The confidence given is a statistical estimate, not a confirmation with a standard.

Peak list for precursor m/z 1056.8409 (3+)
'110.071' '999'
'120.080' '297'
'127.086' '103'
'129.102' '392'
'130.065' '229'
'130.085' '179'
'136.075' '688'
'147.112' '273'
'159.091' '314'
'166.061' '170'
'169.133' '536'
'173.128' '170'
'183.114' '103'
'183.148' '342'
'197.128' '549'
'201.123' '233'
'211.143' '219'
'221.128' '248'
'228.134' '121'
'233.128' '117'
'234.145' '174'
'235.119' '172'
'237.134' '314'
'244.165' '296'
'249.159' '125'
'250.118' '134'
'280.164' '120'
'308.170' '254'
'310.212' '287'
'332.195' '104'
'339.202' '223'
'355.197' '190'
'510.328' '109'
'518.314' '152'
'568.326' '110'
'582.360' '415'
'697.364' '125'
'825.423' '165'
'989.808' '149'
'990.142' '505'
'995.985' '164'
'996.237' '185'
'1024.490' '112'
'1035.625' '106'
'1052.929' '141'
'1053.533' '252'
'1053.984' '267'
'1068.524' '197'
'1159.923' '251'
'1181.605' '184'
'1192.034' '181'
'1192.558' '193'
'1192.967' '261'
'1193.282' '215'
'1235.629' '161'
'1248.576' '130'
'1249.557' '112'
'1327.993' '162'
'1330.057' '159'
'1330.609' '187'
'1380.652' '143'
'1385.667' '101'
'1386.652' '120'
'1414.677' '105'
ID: VTPVLYLNYGPYSSYAPHYDSTFAN[+0.9840]ISK
Confidence in the match: 60%
Other candidates: VTPVLYLN[+0.9840]YGPYSSYAPHYDSTFANISK - 15%
The peaks do not settle the modification site.
Observed mass: 3167.501 Da
Fragment annotation, assuming the first: imm H (110.07), imm F (120.08), y1-H2O+ (129.10), y1-NH3+ (130.09), imm Y (136.08), y1+ (147.11), a2+ (173.13), b2-H2O+ (183.11), b2+ (201.12), y2+ (234.15), b3-H2O+ (280.16), int(PVL) (310.21), b5+ (510.33), y26+++ (990.14), y21++ (1192.03), y22++ (1248.58), y12+ (1380.65), y24++ (1386.65)

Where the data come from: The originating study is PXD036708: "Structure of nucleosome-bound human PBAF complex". Sampled organism(s): Homo sapiens. Experimental condition: strain: Expi293F; material: purified recombinant PBAF complex bound to acetylated nucleosome; treatment: DSS cross-linking with ADP-BeF3. Protease: trypsin. Tandem mass spectra were obtained on Q Exactive by means of HCD fragmentation.